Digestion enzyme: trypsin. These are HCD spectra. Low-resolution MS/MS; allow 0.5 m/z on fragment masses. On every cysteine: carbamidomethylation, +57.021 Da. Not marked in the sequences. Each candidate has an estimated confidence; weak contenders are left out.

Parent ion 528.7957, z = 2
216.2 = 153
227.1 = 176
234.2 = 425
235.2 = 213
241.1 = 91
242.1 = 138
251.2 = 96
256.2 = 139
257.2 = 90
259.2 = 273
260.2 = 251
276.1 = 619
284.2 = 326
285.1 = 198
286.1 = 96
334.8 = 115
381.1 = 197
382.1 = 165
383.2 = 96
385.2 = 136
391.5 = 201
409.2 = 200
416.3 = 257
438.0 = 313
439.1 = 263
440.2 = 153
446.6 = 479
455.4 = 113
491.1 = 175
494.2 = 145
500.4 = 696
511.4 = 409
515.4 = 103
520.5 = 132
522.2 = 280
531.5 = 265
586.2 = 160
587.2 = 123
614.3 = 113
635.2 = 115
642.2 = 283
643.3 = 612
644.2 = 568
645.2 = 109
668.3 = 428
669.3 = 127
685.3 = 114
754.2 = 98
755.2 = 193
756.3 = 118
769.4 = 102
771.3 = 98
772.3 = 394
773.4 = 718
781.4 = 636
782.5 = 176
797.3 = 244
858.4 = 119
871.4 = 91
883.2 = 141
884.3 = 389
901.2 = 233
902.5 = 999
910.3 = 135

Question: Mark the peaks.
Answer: 416.3: y4; 531.5: y5 +D; 668.3: y6 +H; 334.8: y6^2; 781.4: y7 +L; 455.4: y8^2 +Q; 276.1: b2 +FQ; 797.3: b7; 910.3: b8 +L; 242.1: y2-H2O; 259.2: b2-NH3; 669.3: y6 iso1; 782.5: y7 iso1

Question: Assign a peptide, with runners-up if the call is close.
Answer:
1) FQLHDGVLK	0.99